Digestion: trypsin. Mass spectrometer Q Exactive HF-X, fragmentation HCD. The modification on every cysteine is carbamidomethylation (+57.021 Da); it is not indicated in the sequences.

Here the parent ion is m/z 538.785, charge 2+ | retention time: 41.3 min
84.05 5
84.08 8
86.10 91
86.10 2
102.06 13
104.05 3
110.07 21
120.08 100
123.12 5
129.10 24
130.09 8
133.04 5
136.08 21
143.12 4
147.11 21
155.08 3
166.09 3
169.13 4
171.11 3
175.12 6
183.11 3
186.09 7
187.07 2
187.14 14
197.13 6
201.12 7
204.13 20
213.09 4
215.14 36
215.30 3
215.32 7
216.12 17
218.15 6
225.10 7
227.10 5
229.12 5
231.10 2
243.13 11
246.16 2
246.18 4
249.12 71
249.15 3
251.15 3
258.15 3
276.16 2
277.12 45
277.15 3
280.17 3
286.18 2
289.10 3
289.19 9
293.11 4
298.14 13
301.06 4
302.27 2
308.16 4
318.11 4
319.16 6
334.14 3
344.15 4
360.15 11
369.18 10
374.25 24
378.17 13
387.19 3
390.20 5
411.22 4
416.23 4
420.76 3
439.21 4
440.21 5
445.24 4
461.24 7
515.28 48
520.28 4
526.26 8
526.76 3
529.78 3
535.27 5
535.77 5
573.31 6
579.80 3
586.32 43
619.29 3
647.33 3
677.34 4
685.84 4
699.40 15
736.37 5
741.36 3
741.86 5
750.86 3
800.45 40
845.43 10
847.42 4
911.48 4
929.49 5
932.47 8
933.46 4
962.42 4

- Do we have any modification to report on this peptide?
  No.

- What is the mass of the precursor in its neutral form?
  1075.555 Da, i.e. (m/z − 1.00728) × 2.

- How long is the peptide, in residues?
  Residues: 10.

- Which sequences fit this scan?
  * FETIAPEAAK, confident

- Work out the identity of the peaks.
    147.11 y1
  218.15 y2
  289.19 y3
  515.28 y5
  258.15 y5^2
  586.32 y6
  699.40 y7
  800.45 y8
  929.49 y9
  277.12 b2
  378.17 b3
  129.10 y1-H2O
  130.09 y1-NH3
  201.12 y2-NH3
  911.48 y9-H2O
  360.15 b3-H2O
  249.12 a2
  529.78 precursor-H2O^2
  187.14 internal TI-CO
  197.13 internal TI-H2O
  213.09 internal ET-H2O
  215.14 internal TI
  227.10 internal PE
  231.10 internal ET
  286.18 internal TIA
  298.14 internal APE
  369.18 internal APEA
  84.05 immonium E-H2O
  84.08 immonium K-NH3
  86.10 immonium L/I
  102.06 immonium E
  120.08 immonium F
Probable second peptide in the scan: LEGMIHSPTSVAADGK, 3+, precursor 538.27. Ions: y2 204.13, b2 243.13, y3 319.16, y4 390.20, y5 461.24, y9 845.43, y10 932.47